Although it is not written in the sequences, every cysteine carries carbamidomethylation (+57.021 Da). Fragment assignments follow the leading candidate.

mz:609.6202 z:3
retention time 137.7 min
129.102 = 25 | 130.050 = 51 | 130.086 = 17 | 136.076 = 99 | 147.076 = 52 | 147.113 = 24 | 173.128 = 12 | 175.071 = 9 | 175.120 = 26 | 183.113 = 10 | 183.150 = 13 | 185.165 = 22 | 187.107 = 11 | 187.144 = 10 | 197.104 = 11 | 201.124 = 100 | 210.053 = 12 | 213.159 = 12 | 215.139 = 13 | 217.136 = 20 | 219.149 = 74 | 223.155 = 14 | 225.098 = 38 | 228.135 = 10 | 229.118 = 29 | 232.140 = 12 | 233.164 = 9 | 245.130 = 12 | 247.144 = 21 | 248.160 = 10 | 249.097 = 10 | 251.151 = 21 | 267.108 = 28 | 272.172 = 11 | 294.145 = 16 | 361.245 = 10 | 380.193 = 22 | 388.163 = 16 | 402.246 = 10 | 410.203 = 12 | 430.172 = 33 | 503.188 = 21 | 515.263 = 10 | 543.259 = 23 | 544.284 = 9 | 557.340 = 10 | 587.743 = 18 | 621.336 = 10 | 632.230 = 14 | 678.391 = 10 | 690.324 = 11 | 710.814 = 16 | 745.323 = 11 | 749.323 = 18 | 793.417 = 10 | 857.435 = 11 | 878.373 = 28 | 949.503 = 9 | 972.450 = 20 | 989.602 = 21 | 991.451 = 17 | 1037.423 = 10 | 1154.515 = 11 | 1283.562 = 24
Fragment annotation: 147.076 -> y1, 294.145 -> y2, 544.284 -> y4, 247.144 -> b2, 749.323 -> b6, 878.373 -> b7, 991.451 -> b8, 1154.515 -> b9, 1283.562 -> b10, 710.814 -> b11^2, 130.050 -> y1-17, 219.149 -> a2, 380.193 -> int. EHL, 388.163 -> int. SHY, 430.172 -> int. YEH, 503.188 -> int. SHYD, 543.259 -> int. LYEH, 136.076 -> imm(Y)
Interpretation: FVSHYDELYEHLFQ
Confidence: 0.99
Modifications: none
Calculated mass: 1825.8312 Da
Precursor error: +4.2 ppm
Bond coverage: 9 of 13
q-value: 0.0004
Species: Caenorhabditis elegans
Observed mass: 1825.839 Da
Order taken from the database: F1-V2, S3-D6

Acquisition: The study's record names Caenorhabditis elegans and Homo sapiens. Digest: trypsin. Instrument = Q Exactive HF; fragmentation = HCD.